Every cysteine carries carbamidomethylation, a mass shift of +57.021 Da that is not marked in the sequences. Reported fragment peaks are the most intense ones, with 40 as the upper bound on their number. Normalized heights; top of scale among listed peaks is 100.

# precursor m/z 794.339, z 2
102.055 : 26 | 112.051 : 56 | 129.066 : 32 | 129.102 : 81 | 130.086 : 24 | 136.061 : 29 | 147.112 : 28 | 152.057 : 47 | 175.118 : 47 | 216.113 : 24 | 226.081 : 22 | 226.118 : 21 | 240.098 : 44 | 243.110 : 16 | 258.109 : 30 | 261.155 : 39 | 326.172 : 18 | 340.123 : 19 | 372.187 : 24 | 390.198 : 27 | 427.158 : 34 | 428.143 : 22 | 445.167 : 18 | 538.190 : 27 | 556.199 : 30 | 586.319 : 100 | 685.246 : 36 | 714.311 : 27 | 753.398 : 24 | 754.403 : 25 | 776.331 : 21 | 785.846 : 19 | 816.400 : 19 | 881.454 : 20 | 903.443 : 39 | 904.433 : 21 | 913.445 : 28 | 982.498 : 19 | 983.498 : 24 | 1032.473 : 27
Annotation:
- y1 +K, 147.112
- y2 +N, 261.155
- y3 +E, 390.198
- y5 +PV, 586.319
- y7 +TE, 816.400
- y8 +S, 903.443
- y9 +E, 1032.473
- b5, 428.143
- b6 +Q, 556.199
- b7 +E, 685.246
- y1-H2O, 129.102
- y1-NH3, 130.086
- y3-H2O, 372.187
- b6-H2O, 538.190
- EPV internal, 326.172
- Imm-E, 102.055
Match: [Gln->pyro-Glu]-QSGDGQESTEPVENK (0.99)
Chemical formula: C63H98N18O30; Theoretical neutral mass: 1586.6696 Da; Protein match: Protein CASC3 (CASC3, O15234); Protein positions: 147-161; Taxon: Homo sapiens

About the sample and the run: The sample material stems from Homo sapiens. Conditions of this sample: run type: fraction series; strain: HCCLM3; material: cells; health: hepatocellular carcinoma; method: Q Exactive, data-dependent LC-MS/MS. Fragmented by HCD.